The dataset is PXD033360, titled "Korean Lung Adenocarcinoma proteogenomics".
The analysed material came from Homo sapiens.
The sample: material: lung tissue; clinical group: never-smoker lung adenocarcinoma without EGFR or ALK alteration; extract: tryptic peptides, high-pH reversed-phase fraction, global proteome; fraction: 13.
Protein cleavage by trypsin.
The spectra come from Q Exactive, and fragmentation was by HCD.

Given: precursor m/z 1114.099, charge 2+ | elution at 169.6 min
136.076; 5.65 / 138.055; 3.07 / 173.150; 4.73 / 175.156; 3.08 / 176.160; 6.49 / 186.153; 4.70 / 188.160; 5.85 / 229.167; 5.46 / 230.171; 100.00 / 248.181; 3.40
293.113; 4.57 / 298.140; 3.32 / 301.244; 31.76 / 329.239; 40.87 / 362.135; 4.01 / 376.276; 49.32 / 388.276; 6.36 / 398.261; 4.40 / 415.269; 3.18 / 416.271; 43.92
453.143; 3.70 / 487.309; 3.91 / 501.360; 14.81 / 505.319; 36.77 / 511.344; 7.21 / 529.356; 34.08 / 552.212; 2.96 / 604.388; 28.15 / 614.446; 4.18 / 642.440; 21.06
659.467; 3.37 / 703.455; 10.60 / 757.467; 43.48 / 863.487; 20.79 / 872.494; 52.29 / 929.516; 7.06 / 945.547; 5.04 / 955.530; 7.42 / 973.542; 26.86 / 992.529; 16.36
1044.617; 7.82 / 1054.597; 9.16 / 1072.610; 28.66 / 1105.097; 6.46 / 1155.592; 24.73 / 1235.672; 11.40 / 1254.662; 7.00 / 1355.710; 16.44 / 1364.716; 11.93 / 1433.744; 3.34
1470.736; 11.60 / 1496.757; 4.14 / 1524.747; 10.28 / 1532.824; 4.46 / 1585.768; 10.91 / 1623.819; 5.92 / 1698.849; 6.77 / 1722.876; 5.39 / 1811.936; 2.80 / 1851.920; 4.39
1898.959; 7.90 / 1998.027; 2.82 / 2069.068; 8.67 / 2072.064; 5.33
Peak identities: y1 +K[TMT6plex] (376.276), y2 +E (505.319), y3 +V (604.388), y4 +V (703.455), y5 +C[Carbamidomethyl] (863.487), y6 +E (992.529), y7 +Y (1155.592), y8 +V (1254.662), y9 +T (1355.710), y10 +D (1470.736), y11 +D (1585.768), y12 +L (1698.849), y13 +L (1811.936), y14 +S (1898.959), b1 +[TMT6plex]-V (329.239), b2 +S (416.271), b3 +L (529.356), b4 +L (642.440), b5 +D (757.467), b6 +D (872.494), b7 +T (973.542), b8 +V (1072.610), b9 +Y (1235.672), b10 +E (1364.716), b11 +C[Carbamidomethyl] (1524.747), b12 +V (1623.819), b13 +V (1722.876), b14 +E (1851.920), y2-H2O (487.309), b2-H2O (398.261), b3-H2O (511.344), b7-H2O (955.530), b8-H2O (1054.597), a1 (301.244), a2 (388.276), a3 (501.360), a4 (614.446), a7 (945.547), a8 (1044.617), a11 (1496.757), prec-H2O++ (1105.097), YE internal (293.113), YEC[Carbamidomethyl] internal (453.143), VYEC[Carbamidomethyl] internal (552.212), Y immonium (136.076), whole tag (230.171)
Peptide: [TMT6plex]-VSLLDDTVYEC[Carbamidomethyl]VVEK[TMT6plex] 0.99
PTMs: a TMT 6/10/11-plex tag on the N-terminus, carbamidomethylation on C11 and a TMT 6/10/11-plex tag on K15 | Theoretical neutral mass: 2226.1859 Da | Bond coverage: 14 of 14 | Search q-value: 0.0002 | Protein: Protein 4.1 (EPB41, P11171) | Position in protein: 214-228 | Observed mass: 2226.183 Da